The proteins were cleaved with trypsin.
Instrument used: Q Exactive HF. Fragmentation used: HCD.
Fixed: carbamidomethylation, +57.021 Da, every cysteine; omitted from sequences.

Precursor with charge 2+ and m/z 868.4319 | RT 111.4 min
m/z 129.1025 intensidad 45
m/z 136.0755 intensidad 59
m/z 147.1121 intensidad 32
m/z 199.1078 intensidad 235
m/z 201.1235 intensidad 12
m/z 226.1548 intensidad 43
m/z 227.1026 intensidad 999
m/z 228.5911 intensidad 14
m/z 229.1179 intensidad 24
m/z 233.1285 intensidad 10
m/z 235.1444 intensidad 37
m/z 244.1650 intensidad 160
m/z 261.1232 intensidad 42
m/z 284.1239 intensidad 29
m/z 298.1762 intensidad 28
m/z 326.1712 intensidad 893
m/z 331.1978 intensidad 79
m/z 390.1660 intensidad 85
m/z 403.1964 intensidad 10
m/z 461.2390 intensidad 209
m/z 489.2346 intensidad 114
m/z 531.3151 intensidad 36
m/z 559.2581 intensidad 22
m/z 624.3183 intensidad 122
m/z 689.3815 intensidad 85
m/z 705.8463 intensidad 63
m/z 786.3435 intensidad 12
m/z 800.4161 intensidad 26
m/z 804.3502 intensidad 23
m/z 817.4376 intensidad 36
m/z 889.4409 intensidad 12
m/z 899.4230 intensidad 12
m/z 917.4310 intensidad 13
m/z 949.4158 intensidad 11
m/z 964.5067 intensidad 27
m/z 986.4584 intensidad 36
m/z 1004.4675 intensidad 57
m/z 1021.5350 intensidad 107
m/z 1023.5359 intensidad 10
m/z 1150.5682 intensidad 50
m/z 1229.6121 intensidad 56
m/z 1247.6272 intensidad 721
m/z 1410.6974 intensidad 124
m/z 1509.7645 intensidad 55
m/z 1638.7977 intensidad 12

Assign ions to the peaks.
147.1121 [y1+ +K], 244.1650 [y2+ +P], 331.1978 [y3+ +S], 531.3151 [y5+ +SL], 689.3815 [y7+ +GT], 817.4376 [y8+ +Q], 964.5067 [y9+ +F], 1021.5350 [y10+ +G], 1150.5682 [y11+ +E], 1247.6272 [y12+ +P], 624.3183 [y12++], 1410.6974 [y13+ +Y], 705.8463 [y13++], 1509.7645 [y14+ +V], 1638.7977 [y15+ +E], 227.1026 [b2+ +PE], 326.1712 [b3+ +V], 489.2346 [b4+ +Y], 129.1025 [y1-H2O+], 226.1548 [y2-H2O+], 800.4161 [y8-NH3+], 1229.6121 [y12-H2O+], 199.1078 [a2+], 298.1762 [a3+], 461.2390 [a4+], 201.1235 [internal SL], 229.1179 [internal EV], 233.1285 [internal YP-CO], 261.1232 [internal YP], 284.1239 [internal PEG], 390.1660 [internal YPE], 136.0755 [immonium Y]

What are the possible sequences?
{"PEVYPEGFQGTSLSPK": "high, 99%"}

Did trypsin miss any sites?
No missed cleavages.